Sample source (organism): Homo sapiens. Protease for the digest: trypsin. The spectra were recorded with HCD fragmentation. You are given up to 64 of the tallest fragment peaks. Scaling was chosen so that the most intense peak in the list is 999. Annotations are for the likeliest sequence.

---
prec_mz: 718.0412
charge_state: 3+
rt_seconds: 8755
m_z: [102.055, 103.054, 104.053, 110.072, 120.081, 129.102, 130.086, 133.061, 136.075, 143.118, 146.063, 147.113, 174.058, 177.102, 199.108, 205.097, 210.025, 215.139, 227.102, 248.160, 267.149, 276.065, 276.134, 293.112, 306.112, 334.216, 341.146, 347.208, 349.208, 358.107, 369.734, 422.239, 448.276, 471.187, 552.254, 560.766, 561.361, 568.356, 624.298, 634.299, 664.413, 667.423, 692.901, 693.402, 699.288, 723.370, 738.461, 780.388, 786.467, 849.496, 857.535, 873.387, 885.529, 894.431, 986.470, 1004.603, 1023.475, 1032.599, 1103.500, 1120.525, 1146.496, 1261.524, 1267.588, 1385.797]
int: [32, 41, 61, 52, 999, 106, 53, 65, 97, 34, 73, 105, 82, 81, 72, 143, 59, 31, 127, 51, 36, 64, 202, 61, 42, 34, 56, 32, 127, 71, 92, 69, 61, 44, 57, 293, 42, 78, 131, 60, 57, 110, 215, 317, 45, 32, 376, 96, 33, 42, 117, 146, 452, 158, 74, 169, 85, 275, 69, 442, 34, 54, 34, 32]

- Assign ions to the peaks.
  147.113 y1 +K
422.239 y3 +FQ
624.298 y5 +SD
723.370 y6 +V
780.388 y7 +G
894.431 y8 +N
1023.475 y9 +E
1120.525 y10 +P
560.766 y10(2+)
1267.588 y11 +F
634.299 y11(2+)
568.356 b5
667.423 b6 +V
334.216 b6(2+)
738.461 b7 +A
369.734 b7(2+)
885.529 b8 +F
1032.599 b9 +F
129.102 y1-H2O
130.086 y1-NH3
1103.500 y10-NH3
552.254 y10-NH3(2+)
857.535 a8
1004.603 a9
199.108 int PE-CO
227.102 int PE
276.134 int FQ
341.146 int PEN
102.055 imm. E
120.081 imm. F

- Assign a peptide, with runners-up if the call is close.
  QRIAVVAFFPENGVSDFQK
Estimated confidence: 98%